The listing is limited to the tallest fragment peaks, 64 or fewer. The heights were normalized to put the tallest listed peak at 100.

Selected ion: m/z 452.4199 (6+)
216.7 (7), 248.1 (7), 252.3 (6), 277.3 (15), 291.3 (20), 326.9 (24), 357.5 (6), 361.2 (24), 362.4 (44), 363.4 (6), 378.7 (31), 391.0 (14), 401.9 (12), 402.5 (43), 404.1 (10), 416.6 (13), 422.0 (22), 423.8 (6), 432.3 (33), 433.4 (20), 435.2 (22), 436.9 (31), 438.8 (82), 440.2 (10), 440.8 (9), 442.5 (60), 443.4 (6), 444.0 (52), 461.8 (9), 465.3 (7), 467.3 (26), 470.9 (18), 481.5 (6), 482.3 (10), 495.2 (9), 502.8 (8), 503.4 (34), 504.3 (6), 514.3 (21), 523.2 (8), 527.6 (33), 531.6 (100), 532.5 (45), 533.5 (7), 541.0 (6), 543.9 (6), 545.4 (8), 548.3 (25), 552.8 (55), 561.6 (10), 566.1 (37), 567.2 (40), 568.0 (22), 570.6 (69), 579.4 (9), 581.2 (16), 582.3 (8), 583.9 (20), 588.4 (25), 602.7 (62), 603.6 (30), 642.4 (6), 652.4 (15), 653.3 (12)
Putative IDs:
1. NKPHVNIGTIGHVDHGKTSLTAAITK (prob. 90%)
Modifications: none
Precursor error: +1.3 ppm
Cleavages seen: 4 of 25
Peak identities: y5 = 503.4; y4 = 432.3; y3 = 361.2; y2 = 248.1; y4(2+) = 216.7; y5+i = 504.3; y5(2+) = 252.3

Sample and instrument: Cleavage enzyme: trypsin. Fragment spectra were generated by CID and measured on LTQ Orbitrap. Low-resolution MS/MS; allow 0.5 m/z on fragment masses.